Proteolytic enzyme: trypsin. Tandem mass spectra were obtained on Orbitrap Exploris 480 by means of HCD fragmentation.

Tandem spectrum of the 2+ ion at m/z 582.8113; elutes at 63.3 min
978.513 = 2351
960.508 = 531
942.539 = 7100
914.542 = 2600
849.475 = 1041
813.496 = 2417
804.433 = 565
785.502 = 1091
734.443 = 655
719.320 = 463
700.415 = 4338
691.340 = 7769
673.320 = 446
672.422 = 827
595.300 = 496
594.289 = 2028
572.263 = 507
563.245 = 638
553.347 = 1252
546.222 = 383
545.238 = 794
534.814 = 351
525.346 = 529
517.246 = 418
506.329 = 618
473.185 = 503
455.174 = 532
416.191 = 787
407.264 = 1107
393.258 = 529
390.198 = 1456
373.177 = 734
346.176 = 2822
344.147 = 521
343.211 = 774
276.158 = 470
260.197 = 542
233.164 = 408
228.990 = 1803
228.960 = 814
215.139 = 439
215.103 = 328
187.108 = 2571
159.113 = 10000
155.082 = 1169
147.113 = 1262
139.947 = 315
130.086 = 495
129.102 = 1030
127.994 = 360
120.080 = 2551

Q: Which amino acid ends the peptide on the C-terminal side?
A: K (lysine).

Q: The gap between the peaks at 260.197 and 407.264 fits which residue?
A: The gap comes to 147.067. The residue that fits is phenylalanine (F), residue mass 147.068.

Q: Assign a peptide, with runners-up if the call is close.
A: SVEDLDVFLK
Certainty: 99%

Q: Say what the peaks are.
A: {"147.113": "y1", "260.197": "y2", "407.264": "y3", "506.329": "y4", "734.443": "y6", "849.475": "y7", "978.513": "y8", "187.108": "b2", "129.102": "y1-H2O", "130.086": "y1-NH3", "960.508": "y8-H2O", "159.113": "a2", "344.147": "internal VED", "473.185": "internal EDLD", "120.080": "imm. F"}

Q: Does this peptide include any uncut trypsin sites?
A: Missed sites: 0.

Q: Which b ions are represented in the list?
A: b2.